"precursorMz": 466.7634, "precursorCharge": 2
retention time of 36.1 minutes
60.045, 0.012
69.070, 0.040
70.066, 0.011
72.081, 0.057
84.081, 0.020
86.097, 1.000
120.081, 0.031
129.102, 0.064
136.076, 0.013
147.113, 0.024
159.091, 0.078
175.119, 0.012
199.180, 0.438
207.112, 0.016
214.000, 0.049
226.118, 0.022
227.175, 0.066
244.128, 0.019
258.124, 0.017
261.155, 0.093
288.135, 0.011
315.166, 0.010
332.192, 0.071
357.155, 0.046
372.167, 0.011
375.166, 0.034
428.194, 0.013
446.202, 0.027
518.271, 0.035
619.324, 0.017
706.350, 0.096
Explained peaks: 147.113: y1 | 261.155: y2 | 332.192: y3 | 518.271: y4 | 619.324: y5 | 706.350: y6 | 227.175: b2 | 129.102: y1-H2O | 244.128: y2-NH3 | 315.166: y3-NH3 | 199.180: a2 | 258.124: WA internal | 288.135: TW internal | 357.155: STW-H2O internal | 372.167: WAN internal | 375.166: STW internal | 446.202: STWA internal | 60.045: Imm-S | 84.081: Imm-K-NH3 | 86.097: Imm-L/I | 159.091: Imm-W
Best match: IISTWANK (99%)
Modifications: none
Formula: C43H69N11O12
Explained intensity: 89%
Backbone bonds with an ion: 6 of 7
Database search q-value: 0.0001
From protein: MFS family (AraJ) (FTRO_0080420, A0A3F3H118)
Location: 282-289
Species: Fructobacillus tropaeoli
Precursor neutral mass: 931.512 Da

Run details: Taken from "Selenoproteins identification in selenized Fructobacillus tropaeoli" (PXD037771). The specimen is from Fructobacillus tropaeoli. Conditions of this sample: strain: CRL 2034; material: cell-free extract; medium: MRSf; time: 24 h growth; extract: size-exclusion chromatography selenium peak fraction, trypsin digest. The digestion used trypsin. MS2 spectra: HCD, acquired on Q Exactive HF.